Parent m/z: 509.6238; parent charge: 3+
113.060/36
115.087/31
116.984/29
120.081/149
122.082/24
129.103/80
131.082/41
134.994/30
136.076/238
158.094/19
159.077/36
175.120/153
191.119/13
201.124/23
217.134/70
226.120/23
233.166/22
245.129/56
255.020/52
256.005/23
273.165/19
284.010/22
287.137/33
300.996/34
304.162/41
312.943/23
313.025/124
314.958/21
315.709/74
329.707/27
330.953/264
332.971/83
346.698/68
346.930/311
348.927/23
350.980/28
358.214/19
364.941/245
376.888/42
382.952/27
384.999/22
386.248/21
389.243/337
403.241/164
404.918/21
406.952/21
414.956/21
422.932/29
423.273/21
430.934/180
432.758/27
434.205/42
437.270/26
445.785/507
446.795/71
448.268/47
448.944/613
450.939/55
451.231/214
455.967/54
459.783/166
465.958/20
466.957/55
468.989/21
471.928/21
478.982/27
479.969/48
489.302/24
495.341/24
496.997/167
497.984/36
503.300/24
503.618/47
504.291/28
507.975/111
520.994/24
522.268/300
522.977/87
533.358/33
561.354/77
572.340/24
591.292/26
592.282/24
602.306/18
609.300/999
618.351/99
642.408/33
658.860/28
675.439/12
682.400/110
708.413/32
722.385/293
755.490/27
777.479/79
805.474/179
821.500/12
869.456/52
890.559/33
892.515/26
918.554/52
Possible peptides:
1. YKRLPFLSAFER (0.99)
Elemental formula: C73H111N19O17; Monoisotopic mass: 1525.8405 Da; Bonds covered: 11 of 11; Protein match: E3 SUMO-protein ligase ZBED1 (ZBED1, O96006); Location: 479-490; Species: Homo sapiens; Observed mass: 1525.850 Da
Labelled peaks:
120.081 → immonium F
131.082 → int(SA-CO)
136.076 → immonium Y
158.094 → y1-NH3
159.077 → int(SA)
175.120 → y1
201.124 → int(LS)
217.134 → int(PF-CO)
226.120 → y3^2
245.129 → int(PF)
287.137 → y2-NH3
304.162 → y2
329.707 → b5^2
358.214 → int(LPF)
403.241 → b6^2
434.205 → y3-NH3
448.268 → b3
451.231 → y3
459.783 → b7^2
495.341 → int(KRLP)
503.300 → b8^2
503.618 → precursor-H2O^3
522.268 → y4
533.358 → a4
561.354 → b4
591.292 → y5-H2O
609.300 → y5
618.351 → y10^2
682.400 → y11^2
722.385 → y6
777.479 → a6
805.474 → b6
869.456 → y7
890.559 → a7
918.554 → b7

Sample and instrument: Derived from Homo sapiens. The enzyme used for digestion was trypsin. Method used for fragmentation: HCD.